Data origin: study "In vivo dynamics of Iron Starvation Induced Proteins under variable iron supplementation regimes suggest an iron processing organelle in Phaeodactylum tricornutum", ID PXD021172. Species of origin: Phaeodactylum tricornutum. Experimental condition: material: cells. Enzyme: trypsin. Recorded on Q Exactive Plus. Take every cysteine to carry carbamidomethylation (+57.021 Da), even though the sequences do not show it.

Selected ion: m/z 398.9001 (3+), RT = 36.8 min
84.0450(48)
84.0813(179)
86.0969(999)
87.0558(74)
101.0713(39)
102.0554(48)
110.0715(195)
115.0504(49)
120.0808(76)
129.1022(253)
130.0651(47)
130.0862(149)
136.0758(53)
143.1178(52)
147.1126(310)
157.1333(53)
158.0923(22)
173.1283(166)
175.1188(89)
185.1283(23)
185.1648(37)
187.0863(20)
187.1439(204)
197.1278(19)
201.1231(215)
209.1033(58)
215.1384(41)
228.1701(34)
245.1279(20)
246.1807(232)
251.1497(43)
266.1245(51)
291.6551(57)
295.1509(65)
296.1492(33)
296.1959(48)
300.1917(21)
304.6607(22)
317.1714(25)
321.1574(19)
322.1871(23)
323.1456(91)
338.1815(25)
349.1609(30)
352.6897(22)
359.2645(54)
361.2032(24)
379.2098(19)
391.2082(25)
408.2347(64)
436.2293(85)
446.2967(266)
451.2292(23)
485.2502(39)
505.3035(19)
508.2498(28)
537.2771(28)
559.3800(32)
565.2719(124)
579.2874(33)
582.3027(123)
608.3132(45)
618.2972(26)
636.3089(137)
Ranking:
- GGAHLEALSLVK (0.99)
Modifications: none
Chemical formula: C53H91N15O16
Monoisotopic mass: 1193.6768 Da
Backbone bonds with an ion: 10 of 11
Measured neutral mass: 1193.678 Da
Order not shown by the fragments: none
Labelled peaks: 84.05 is imm E-H2O, 84.08 is imm K-NH3, 86.10 is imm L/I, 87.06 is a2, 102.06 is imm E, 110.07 is imm H, 115.05 is b2, 129.10 is y1-H2O, 130.09 is y1-NH3, 147.11 is y1, 157.13 is internal AL-CO, 158.09 is a3, 173.13 is internal LS-CO, 185.13 is internal AL, 201.12 is internal LS, 209.10 is internal AH, 215.14 is y4-NH3^2+, 228.17 is y2-H2O, 246.18 is y2, 251.15 is internal HL, 266.12 is internal GAH, 295.15 is a4, 300.19 is internal SLV, 322.19 is internal AHL, 323.15 is b4, 359.26 is y3, 379.21 is internal GAHL, 408.23 is a5, 436.23 is b5, 446.30 is y4, 451.23 is internal AHLE, 505.30 is y9^2+, 537.28 is a6, 559.38 is y5, 565.27 is b6, 608.31 is a7, 618.30 is b7-H2O, 636.31 is b7